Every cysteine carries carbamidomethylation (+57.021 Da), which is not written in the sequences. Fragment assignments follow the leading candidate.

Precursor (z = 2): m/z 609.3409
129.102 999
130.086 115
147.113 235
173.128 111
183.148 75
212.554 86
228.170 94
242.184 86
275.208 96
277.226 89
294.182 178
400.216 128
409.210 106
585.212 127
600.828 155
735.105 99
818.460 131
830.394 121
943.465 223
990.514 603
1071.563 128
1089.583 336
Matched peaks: 147.113 is y1, 275.208 is y2, 818.460 is y7, 990.514 is y9, 1089.583 is y10, 228.170 is b2, 400.216 is b4, 830.394 is b8, 943.465 is b9, 1071.563 is b10, 129.102 is y1-H2O, 130.086 is y1-NH3, 600.828 is prec-NH3 2+
Top candidate: KVGDDDLSLKK
Reliability: 99%
PTMs: none
Chemical formula: C52H92N14O19
Calculated mass: 1216.6663 Da
Share of listed intensity explained: 78%
Cleavages seen: 6 of 10
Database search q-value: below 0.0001
Taxon: Pisum sativum
Order not shown by the fragments: G3-D4, D5-S8

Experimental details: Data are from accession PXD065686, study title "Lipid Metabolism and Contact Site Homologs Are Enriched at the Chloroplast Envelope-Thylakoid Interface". The specimen is from Lathyrus oleraceus. Conditions of this sample: material: chloroplast membrane fraction; extract: sucrose gradient membrane fraction, in-gel tryptic digest. Proteolysis: trypsin. Measurements were performed with Orbitrap Eclipse as the instrument.